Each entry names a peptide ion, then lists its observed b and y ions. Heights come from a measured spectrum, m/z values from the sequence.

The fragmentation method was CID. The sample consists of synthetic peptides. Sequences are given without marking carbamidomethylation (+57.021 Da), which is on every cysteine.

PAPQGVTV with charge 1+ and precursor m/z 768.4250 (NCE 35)
394.2085 | 4.0 "b4" / 451.2299 | 4.0 "b5" / 550.2984 | 40.0 "b6" / 600.3351 | 100.0 "y6" / 651.3461 | 20.0 "b7" / 671.3723 | 3.0 "y7"

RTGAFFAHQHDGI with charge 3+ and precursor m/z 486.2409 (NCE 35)
189.1234 | 10.5 "y2" / 304.1503 | 7.9 "y3" / 340.6794 | 5.3 "b6++" / 353.6670 | 39.5 "y6++" / 376.1979 | 26.3 "b7++" / 386.2146 | 21.1 "b4" / 389.1855 | 21.1 "y7++" / 441.2092 | 15.8 "y4" /
444.7274 | 36.9 "b8++" / 462.7198 | 15.8 "y8++" / 508.7567 | 31.6 "b9++" / 533.2831 | 60.5 "b5" / 569.2678 | 18.4 "y5" / 577.2861 | 57.9 "b10++" / 634.7996 | 100.0 "b11++" / 650.8071 | 7.9 "y12++" /
663.3104 | 97.4 "b12++" / 680.3515 | 44.8 "b6" / 706.3267 | 39.5 "y6" / 751.3886 | 50.0 "b7" / 777.3638 | 15.8 "y7" / 888.4475 | 7.9 "b8" / 924.4323 | 2.6 "y8" / 1016.5061 | 10.5 "b9"

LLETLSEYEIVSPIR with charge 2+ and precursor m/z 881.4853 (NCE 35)
356.2180 | 1.0 "b3" / 385.2558 | 23.0 "y3" / 457.2657 | 2.0 "b4" / 472.2878 | 100.0 "y4" / 553.2980 | 2.0 "y9++" / 570.3497 | 6.0 "b5" / 571.3562 | 25.0 "y5" / 657.3818 | 2.0 "b6" /
684.4403 | 16.0 "y6" / 768.4012 | 8.0 "y13++" / 786.4244 | 4.0 "b7" / 813.4828 | 13.0 "y7" / 949.4877 | 3.0 "b8" / 976.5462 | 19.0 "y8" / 1078.5303 | 7.0 "b9" / 1105.5887 | 9.0 "y9" /
1191.6144 | 12.0 "b10" / 1192.6208 | 41.0 "y10" / 1290.6827 | 41.0 "b11" / 1305.7048 | 4.0 "y11" / 1377.7148 | 12.0 "b12" / 1406.7526 | 4.0 "y12" / 1535.7952 | 2.0 "y13"

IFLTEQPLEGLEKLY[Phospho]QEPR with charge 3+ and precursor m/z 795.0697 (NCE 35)
261.1598 | 7.0 "b2" / 272.1717 | 2.0 "y2" / 374.2438 | 4.0 "b3" / 475.2915 | 2.0 "b4" / 507.2444 | 1.0 "y7++" / 529.2729 | 1.0 "y4" / 604.3341 | 4.0 "b5" / 628.3077 | 1.0 "y9++" /
656.8185 | 8.0 "y10++" / 721.3398 | 4.0 "y11++" / 732.3926 | 7.0 "b6" / 749.9112 | 2.0 "b13++" / 772.3026 | 4.0 "y5" / 826.4082 | 39.0 "y13++" / 885.3866 | 1.0 "y6" / 890.4375 | 8.0 "y14++" /
927.9681 | 1.0 "b15++" / 942.5295 | 1.0 "b8" / 954.9588 | 18.0 "y15++" / 1005.4826 | 66.0 "y16++" / 1013.4816 | 4.0 "y7" / 1056.5187 | 1.0 "b17++" / 1062.0247 | 100.0 "y17++" / 1071.5721 | 2.0 "b9" /
1135.5588 | 7.0 "y18++" / 1312.6296 | 2.0 "y10"

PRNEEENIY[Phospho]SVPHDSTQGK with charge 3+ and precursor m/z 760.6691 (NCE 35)
332.1928 | 1.0 "y3" / 386.6828 | 5.0 "y7++" / 433.2405 | 1.0 "y4" / 435.2092 | 35.0 "y8++" / 484.7434 | 2.0 "y9++" / 491.7331 | 8.0 "b8++" / 497.2467 | 4.0 "b4" / 520.2725 | 7.0 "y5" /
528.2595 | 2.0 "y10++" / 613.2479 | 12.0 "b9++" / 626.2892 | 5.0 "b5" / 635.2995 | 11.0 "y6" / 649.7743 | 3.0 "y11++" / 656.7639 | 12.0 "b10++" / 706.3163 | 6.0 "y12++" / 755.3318 | 2.0 "b6" /
772.3584 | 5.0 "y7" / 823.3539 | 3.0 "b13++" / 827.8591 | 1.0 "y14++" / 869.4112 | 100.0 "y8" / 880.8674 | 6.0 "b14++" / 956.9017 | 2.0 "y16++" / 968.4796 | 3.0 "y9" / 982.4589 | 10.0 "b8" /
1013.9231 | 1.0 "y17++" / 1038.9365 | 6.0 "b17++" / 1055.5116 | 7.0 "y10" / 1067.4473 | 5.0 "b18++" / 1225.4885 | 2.0 "b9" / 1298.5413 | 3.0 "y11" / 1312.5205 | 2.0 "b10" / 1411.6254 | 17.0 "y12"

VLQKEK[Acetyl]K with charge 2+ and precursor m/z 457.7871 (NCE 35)
147.1128 | 23.0 "y1" / 213.1598 | 31.0 "b2" / 287.6816 | 8.0 "y4++" / 299.6816 | 19.0 "b5++" / 317.2183 | 91.0 "y2" / 341.2183 | 30.0 "b3" / 351.7109 | 30.0 "y5++" / 384.7343 | 21.0 "b6++" /
408.2529 | 90.0 "y6++" / 446.2609 | 100.0 "y3" / 469.3133 | 15.0 "b4" / 574.3559 | 66.0 "y4" / 598.3559 | 55.0 "b5" / 702.4145 | 76.0 "y5" / 768.4614 | 38.0 "b6" / 815.4985 | 8.0 "y6"

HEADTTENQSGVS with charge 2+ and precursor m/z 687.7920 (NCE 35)
349.1718 | 2.0 "y4" / 477.2303 | 2.0 "y5" / 554.2205 | 3.0 "b5" / 557.2258 | 1.0 "b10++" / 585.7365 | 10.0 "b11++" / 591.2733 | 8.0 "y6" / 635.2708 | 100.0 "b12++" / 655.2682 | 5.0 "b6" /
720.3159 | 2.0 "y7" / 784.3108 | 8.0 "b7" / 821.3635 | 3.0 "y8" / 898.3537 | 3.0 "b8" / 1026.4124 | 7.0 "b9" / 1113.4443 | 4.0 "b10" / 1170.4658 | 6.0 "b11"

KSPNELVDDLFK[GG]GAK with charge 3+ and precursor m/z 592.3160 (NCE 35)
214.1186 | 3.0 "b4++" / 216.1343 | 3.0 "b2" / 218.1499 | 4.0 "y2" / 259.1583 | 1.0 "y4++" / 275.1714 | 31.0 "y3" / 313.1870 | 2.0 "b3" / 332.6925 | 15.0 "y5++" / 335.1819 | 6.0 "b6++" /
384.7162 | 11.0 "b7++" / 389.2345 | 21.0 "y6++" / 427.2299 | 4.0 "b4" / 442.2296 | 6.0 "b8++" / 446.7480 | 17.0 "y7++" / 499.7431 | 28.0 "b9++" / 504.2614 | 41.0 "y8++" / 517.3093 | 55.0 "y4" /
553.7957 | 34.0 "y9++" / 556.2725 | 37.0 "b5" / 610.3377 | 6.0 "y10++" / 629.8193 | 14.0 "b11++" / 664.3777 | 100.0 "y5" / 669.3566 | 48.0 "b6" / 731.8804 | 22.0 "y12++" / 750.8883 | 37.0 "b12++" /
768.4250 | 37.0 "b7" / 777.4617 | 22.0 "y6" / 779.3990 | 12.0 "b13++" / 780.4069 | 52.0 "y13++" / 814.9175 | 44.0 "b14++" / 823.9229 | 100.0 "y14++" / 883.4520 | 14.0 "b8" / 892.4887 | 18.0 "y7" /
998.4789 | 34.0 "b9" / 1007.5156 | 45.0 "y8" / 1106.5841 | 8.0 "y9" / 1111.5630 | 11.0 "b10" / 1219.6681 | 3.0 "y10" / 1258.6313 | 4.0 "b11"

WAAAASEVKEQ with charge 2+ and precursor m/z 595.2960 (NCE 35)
258.1237 | 33.3 "b2" / 276.1190 | 4.8 "y2" / 329.1608 | 35.7 "b3" / 400.1979 | 26.2 "b4" / 404.2140 | 35.7 "y3" / 457.7402 | 4.8 "b9++" / 466.7378 | 4.8 "y9++" / 471.2350 | 38.1 "b5" /
502.2564 | 4.8 "y10++" / 503.2824 | 38.1 "y4" / 522.2615 | 11.9 "b10++" / 558.2671 | 9.5 "b6" / 632.3250 | 28.6 "y5" / 687.3097 | 14.3 "b7" / 719.3570 | 100.0 "y6" / 786.3781 | 28.6 "b8" /
790.3941 | 83.3 "y7" / 861.4312 | 45.2 "y8" / 914.4730 | 16.7 "b9" / 932.4683 | 66.7 "y9" / 1003.5055 | 4.8 "y10" / 1043.5156 | 31.0 "b10"

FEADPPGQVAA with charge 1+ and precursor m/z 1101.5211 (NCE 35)
542.2933 | 4.0 "y6" / 639.3461 | 100.0 "y7" / 714.3093 | 2.0 "b7" / 754.3730 | 6.0 "y8" / 825.4101 | 3.0 "y9" / 842.3679 | 23.0 "b8" / 941.4363 | 50.0 "b9" / 1012.4734 | 35.0 "b10"

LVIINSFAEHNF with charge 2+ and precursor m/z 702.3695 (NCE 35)
213.1598 | 20.4 "b2" / 280.1292 | 6.1 "y2" / 326.2438 | 42.8 "b3" / 417.1881 | 24.5 "y3" / 439.3279 | 20.4 "b4" / 539.7513 | 2.0 "y9++" / 546.2307 | 18.4 "y4" / 553.3708 | 14.3 "b5" /
562.8086 | 4.1 "b10++" / 596.2933 | 49.0 "y10++" / 617.2678 | 51.0 "y5" / 619.8300 | 20.4 "b11++" / 640.4028 | 10.2 "b6" / 645.8275 | 4.1 "y11++" / 764.3362 | 28.6 "y6" / 787.4713 | 10.2 "b7" /
851.3682 | 51.0 "y7" / 858.5084 | 8.2 "b8" / 965.4112 | 100.0 "y8" / 987.5510 | 10.2 "b9" / 1078.4952 | 61.2 "y9" / 1124.6099 | 8.2 "b10" / 1191.5793 | 57.1 "y10"

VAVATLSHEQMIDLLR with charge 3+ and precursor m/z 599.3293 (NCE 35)
171.1128 | 2.0 "b2" / 175.1190 | 1.0 "y1" / 201.1472 | 1.0 "y3++" / 270.1812 | 6.0 "b3" / 288.2030 | 2.0 "y2" / 315.2027 | 1.0 "y5++" / 341.2183 | 5.0 "b4" / 380.7229 | 3.0 "y6++" /
401.2871 | 5.0 "y3" / 442.2660 | 4.0 "b5" / 444.7522 | 4.0 "y7++" / 454.7455 | 5.0 "b9++" / 509.2735 | 4.0 "y8++" / 516.3140 | 12.0 "y4" / 518.7747 | 12.0 "b10++" / 555.3501 | 11.0 "b6" /
577.8030 | 12.0 "y9++" / 584.2950 | 16.0 "b11++" / 621.3190 | 16.0 "y10++" / 629.3981 | 12.0 "y5" / 640.8370 | 8.0 "b12++" / 642.3821 | 10.0 "b7" / 677.8610 | 11.0 "y11++" / 698.3505 | 4.0 "b13++" /
728.3848 | 37.0 "y12++" / 754.8925 | 5.0 "b14++" / 760.4386 | 8.0 "y6" / 763.9034 | 52.0 "y13++" / 779.4410 | 1.0 "b8" / 811.4346 | 3.0 "b15++" / 813.4376 | 100.0 "y14++" / 848.9562 | 11.0 "y15++" /
888.4971 | 5.0 "y7" / 908.4836 | 3.0 "b9" / 1036.5422 | 3.0 "b10" / 1167.5826 | 2.0 "b11"

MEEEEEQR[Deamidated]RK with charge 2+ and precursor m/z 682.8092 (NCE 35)
261.0904 | 25.0 "b2" / 303.2139 | 100.0 "y2" / 390.1329 | 18.0 "b3" / 423.7250 | 4.0 "y6++" / 460.2990 | 9.0 "y3" / 488.2463 | 24.0 "y7++" / 519.1755 | 20.0 "b4" / 531.7059 | 43.0 "b8++" /
552.7676 | 80.0 "y8++" / 588.3576 | 60.0 "y4" / 609.7564 | 9.0 "b9++" / 617.2889 | 12.0 "y9++" / 648.2181 | 21.0 "b5" / 717.4002 | 28.0 "y5" / 777.2607 | 18.0 "b6" / 846.4428 | 25.0 "y6" /
905.3193 | 26.0 "b7" / 975.4854 | 13.0 "y7" / 1062.4044 | 7.0 "b8" / 1104.5280 | 10.0 "y8" / 1218.5055 | 14.0 "b9" / 1233.5706 | 1.0 "y9"

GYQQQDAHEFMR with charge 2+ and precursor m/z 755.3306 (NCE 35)
221.0921 | 2.9 "b2" / 306.1594 | 10.1 "y2" / 349.1506 | 10.1 "b3" / 453.2278 | 55.1 "y3" / 477.2092 | 8.7 "b4" / 517.2296 | 2.9 "y8++" / 581.2589 | 8.7 "y9++" / 582.2704 | 72.5 "y4" /
605.2678 | 8.7 "b5" / 645.2882 | 23.2 "y10++" / 719.3293 | 82.6 "y5" / 720.2947 | 27.5 "b6" / 726.8199 | 15.9 "y11++" / 790.3665 | 81.2 "y6" / 791.3318 | 30.4 "b7" / 905.3934 | 100.0 "y7" /
928.3907 | 42.0 "b8" / 1033.4520 | 78.3 "y8" / 1057.4333 | 44.9 "b9" / 1161.5106 | 58.0 "y9" / 1204.5018 | 17.4 "b10" / 1289.5691 | 5.8 "y10" / 1335.5422 | 23.2 "b11"